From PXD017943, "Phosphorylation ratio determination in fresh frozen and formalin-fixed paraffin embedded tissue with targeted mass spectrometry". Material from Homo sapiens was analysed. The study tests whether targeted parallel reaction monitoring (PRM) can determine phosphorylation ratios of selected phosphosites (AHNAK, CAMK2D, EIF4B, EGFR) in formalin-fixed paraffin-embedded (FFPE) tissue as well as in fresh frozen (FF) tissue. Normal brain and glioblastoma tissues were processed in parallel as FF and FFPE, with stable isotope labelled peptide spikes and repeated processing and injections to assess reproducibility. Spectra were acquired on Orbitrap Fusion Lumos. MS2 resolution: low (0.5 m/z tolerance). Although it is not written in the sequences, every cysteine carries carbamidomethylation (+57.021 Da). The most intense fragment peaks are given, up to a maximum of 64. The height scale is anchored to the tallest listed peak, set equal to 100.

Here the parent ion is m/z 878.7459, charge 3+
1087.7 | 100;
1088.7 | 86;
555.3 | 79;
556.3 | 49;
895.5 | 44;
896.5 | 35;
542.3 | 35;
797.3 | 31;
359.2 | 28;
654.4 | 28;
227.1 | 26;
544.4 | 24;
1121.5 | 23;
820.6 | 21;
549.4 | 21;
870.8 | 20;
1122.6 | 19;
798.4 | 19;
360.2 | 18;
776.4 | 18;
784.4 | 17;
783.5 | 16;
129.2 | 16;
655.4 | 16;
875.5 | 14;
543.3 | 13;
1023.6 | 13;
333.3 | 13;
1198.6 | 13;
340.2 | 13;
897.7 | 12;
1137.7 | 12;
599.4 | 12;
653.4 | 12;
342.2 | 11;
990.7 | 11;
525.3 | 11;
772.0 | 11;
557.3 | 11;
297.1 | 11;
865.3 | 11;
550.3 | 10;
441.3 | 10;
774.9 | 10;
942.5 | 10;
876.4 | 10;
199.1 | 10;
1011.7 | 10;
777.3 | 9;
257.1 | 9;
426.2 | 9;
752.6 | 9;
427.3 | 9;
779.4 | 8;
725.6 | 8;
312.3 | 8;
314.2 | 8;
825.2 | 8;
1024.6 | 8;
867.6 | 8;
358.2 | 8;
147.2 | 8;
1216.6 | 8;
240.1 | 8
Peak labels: 147.2 is y1; 333.3 is y2; 549.4 is y4; 776.4 is y6; 875.5 is y7; 990.7 is y8; 1087.7 is y9; 544.4 is y9 2+; 870.8 is y15 2+; 895.5 is b8; 1121.5 is b10; 1198.6 is y10-NH3; 441.3 is b4-H2O; 542.3 is b5-H3PO4; 797.3 is b8-H3PO4; 1023.6 is b10-H3PO4; 1216.6 is b11-H2O; 725.6 is b14-H3PO4 2+; 867.6 is a8; 129.2 is a1 or y1-H2O; 543.3 is b5-H3PO4 isotope; 777.3 is y6 isotope; 798.4 is b8-H3PO4 isotope; 876.4 is y7 isotope; 1024.6 is b10-H3PO4 isotope; 1122.6 is b10 isotope
Likeliest peptide: RQSST[Phospho]PSAPELGQQPDVNISEWK
How sure: tentative
Other possibilities: RQSSTPS[Phospho]APELGQQPDVNISEWK [doubtful]; RQSS[Phospho]TPSAPELGQQPDVNISEWK [doubtful]; RQS[Phospho]STPSAPELGQQPDVNISEWK [doubtful]
Protein match: Phosphorylase b kinase regulatory subunit beta (PHKB, Q93100)
Residues: 698-720
Taxon: Homo sapiens